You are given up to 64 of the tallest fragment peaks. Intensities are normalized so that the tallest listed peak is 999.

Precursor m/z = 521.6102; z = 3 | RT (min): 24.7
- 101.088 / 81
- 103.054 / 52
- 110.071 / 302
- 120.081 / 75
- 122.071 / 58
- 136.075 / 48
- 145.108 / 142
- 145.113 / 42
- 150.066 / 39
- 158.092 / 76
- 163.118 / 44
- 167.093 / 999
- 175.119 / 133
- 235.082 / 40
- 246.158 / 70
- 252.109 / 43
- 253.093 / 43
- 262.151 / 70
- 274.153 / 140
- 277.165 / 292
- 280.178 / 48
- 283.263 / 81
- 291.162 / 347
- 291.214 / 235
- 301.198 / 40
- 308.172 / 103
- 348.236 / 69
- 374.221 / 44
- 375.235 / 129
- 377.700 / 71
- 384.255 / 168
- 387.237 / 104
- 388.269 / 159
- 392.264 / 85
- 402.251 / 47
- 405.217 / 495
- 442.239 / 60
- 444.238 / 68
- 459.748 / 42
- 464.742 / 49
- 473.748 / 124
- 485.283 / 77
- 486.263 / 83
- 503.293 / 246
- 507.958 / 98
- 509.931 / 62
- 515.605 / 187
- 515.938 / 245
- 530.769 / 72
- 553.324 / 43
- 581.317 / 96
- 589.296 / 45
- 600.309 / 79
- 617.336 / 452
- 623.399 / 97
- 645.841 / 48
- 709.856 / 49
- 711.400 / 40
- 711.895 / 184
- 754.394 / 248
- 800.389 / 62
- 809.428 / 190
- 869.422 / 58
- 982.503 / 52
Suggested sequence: [+144.1021]-ELH[+57.0215]LDHNQISR (confidence 90%)
PTMs: an iTRAQ 4-plex tag on the N-terminus and carbamidomethylation on H3
Elemental formula: C63[13C]3H107N22[15N]O21
Mass error: +0.3 ppm
Intensity explained: 57%
Bond coverage: 10 of 10
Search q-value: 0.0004
Protein: Fibromodulin (FMOD, Q06828)
Measured neutral mass: 1561.809 Da
Residues whose order the peaks leave open: none
Assignments: 110.071 = H immonium, 145.108 = cleaved tag, 158.092 = y1-17, 175.119 = y1, 246.158 = a1, 252.109 = int(HN), 253.093 = int(DH), 262.151 = y2, 274.153 = b1, 280.178 = int(LH[+57.0215]-28), 291.162 = b3(2+), 308.172 = int(LH[+57.0215]), 375.235 = y3, 377.700 = y6(2+), 387.237 = b2, 405.217 = b5(2+), 464.742 = b6-18(2+), 473.748 = b6(2+), 485.283 = y4-18, 486.263 = y4-17, 503.293 = y4, 515.605 = precursor-18(3+), 515.938 = precursor-17(3+), 530.769 = b7(2+), 553.324 = a3, 581.317 = b3, 600.309 = y5-17, 617.336 = y5, 754.394 = y6, 809.428 = b5, 869.422 = y7, 982.503 = y8

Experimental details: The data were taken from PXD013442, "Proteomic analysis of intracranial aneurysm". Source species: Homo sapiens. Conditions of this sample: material: brain vessel tissue; groups in itraq mix: control and three intracranial aneurysm subgroups (pooled). Cleavage enzyme: trypsin. Fragmentation by HCD; spectra measured on LTQ Orbitrap.